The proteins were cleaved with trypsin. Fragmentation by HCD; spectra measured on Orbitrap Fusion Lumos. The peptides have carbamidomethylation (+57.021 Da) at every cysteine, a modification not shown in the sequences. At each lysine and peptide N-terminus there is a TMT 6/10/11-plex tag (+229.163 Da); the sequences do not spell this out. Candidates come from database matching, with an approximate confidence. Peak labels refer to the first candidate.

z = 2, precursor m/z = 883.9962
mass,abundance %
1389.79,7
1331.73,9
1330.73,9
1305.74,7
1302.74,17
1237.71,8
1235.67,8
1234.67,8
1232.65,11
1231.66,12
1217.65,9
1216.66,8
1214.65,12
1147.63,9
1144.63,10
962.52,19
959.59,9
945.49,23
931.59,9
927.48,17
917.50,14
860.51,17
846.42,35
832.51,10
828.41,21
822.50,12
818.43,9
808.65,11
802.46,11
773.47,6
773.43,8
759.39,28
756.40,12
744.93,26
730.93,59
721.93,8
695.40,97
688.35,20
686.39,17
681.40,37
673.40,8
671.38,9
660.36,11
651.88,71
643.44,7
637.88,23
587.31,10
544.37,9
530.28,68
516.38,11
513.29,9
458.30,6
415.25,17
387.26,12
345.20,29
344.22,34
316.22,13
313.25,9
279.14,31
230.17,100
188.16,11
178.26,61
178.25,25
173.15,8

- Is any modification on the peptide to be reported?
  No modifications to list.

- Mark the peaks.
  intact tag (230.17), b10(2+) (695.40), b9(2+) (651.88), b3 (530.28), b7 (846.42), b1 (344.22), y2 (279.14), b6 (759.39), b11(2+) (744.93), b8 (945.49), b7-H2O (828.41), b5 (688.35), b10-H2O(2+) (686.39), b8-H2O (927.48), b2 (415.25), a8 (917.50), a1 (316.22), a2 (387.26), y5 (822.50), a5 (660.36), b4 (587.31), a7 (818.43), int SVK (544.37), y10 (1237.71), int VKSV (643.44), b10 (1389.79)

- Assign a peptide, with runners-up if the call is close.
  NADGTASVKSVPY - very high

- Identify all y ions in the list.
  y2, y5 and y10.

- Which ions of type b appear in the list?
  b1, b2, b3, b4, b5, b6, b7, b8, b9, b10 and b11.

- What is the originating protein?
  Putative cell wall binding repeat 2-containing protein (Dhaf_4483, B8FWI6), residues 680 to 692.